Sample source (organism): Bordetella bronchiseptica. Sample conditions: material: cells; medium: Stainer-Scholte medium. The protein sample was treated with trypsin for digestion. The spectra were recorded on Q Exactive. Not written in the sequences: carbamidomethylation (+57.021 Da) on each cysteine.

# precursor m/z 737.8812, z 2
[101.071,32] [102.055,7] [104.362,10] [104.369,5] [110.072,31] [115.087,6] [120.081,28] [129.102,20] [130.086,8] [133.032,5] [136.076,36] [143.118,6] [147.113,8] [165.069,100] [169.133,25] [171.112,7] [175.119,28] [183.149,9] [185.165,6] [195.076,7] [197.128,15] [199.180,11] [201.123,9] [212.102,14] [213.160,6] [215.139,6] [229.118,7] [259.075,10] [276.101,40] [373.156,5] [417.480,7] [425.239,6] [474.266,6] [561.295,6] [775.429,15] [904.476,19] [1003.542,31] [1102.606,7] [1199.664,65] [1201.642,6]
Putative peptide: M[Oxidation]QPVVETLSGLER - 99%
Molecular formula: C62H107N17O22S; Calculated monoisotopic mass: 1473.7497 Da; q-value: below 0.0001; From protein: Trigger factor (tig, Q7WK84); Position in protein: 1-13; Order taken from the database: M1-Q2, T7-L8, G10-E12
Annotated peaks:
1199.664 → y(11)
276.101 → b(2)
101.071 → imm. Q
1003.542 → y(9)
175.119 → y(1)
904.476 → y(8)
775.429 → y(7)
212.102 → b(2)-CH4SO
259.075 → b(2)-NH3
1102.606 → y(10)
102.055 → imm. E
561.295 → y(5)
474.266 → y(4)
425.239 → internal-PVVE
373.156 → b(3)